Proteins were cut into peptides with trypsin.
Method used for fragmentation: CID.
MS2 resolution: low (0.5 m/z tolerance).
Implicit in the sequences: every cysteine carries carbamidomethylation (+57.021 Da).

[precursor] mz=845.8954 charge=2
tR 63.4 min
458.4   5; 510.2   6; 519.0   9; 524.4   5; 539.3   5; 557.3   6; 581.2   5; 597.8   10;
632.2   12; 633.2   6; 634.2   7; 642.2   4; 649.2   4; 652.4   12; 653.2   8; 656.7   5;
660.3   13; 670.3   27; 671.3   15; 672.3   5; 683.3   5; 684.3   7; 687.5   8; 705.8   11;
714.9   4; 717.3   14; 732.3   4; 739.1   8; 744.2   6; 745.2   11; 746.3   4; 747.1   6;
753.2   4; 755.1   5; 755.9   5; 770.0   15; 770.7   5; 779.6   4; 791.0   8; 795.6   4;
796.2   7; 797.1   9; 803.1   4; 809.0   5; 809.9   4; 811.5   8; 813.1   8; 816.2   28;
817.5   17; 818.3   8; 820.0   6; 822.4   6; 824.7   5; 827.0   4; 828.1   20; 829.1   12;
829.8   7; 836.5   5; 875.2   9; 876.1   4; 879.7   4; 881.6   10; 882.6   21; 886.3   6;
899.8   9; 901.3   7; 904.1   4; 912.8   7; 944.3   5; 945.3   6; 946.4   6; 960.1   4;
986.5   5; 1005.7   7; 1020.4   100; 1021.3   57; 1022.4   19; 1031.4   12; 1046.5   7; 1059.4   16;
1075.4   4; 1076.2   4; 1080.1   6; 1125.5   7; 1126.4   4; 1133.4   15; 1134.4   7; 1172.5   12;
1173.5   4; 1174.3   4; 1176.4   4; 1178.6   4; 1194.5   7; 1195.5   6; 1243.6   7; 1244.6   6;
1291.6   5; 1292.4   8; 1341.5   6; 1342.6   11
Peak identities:
519.0 y5
632.2 y6
745.2 y7
816.2 y8
945.3 y9
875.2 b7
1059.4 b9
1172.5 b10
1243.6 b11
633.2 y6 iso1
876.1 b7 iso1
1244.6 b11 iso1
Best match: MKEEEVEALLAGQED
Posterior probability: 0.90
Theoretical neutral mass: 1689.7767 Da | Precursor mass error: -0.3 ppm | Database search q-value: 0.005 | Cleavage: one end was not made by the enzyme | Residues the ladder does not order: M1-V6, G12-D15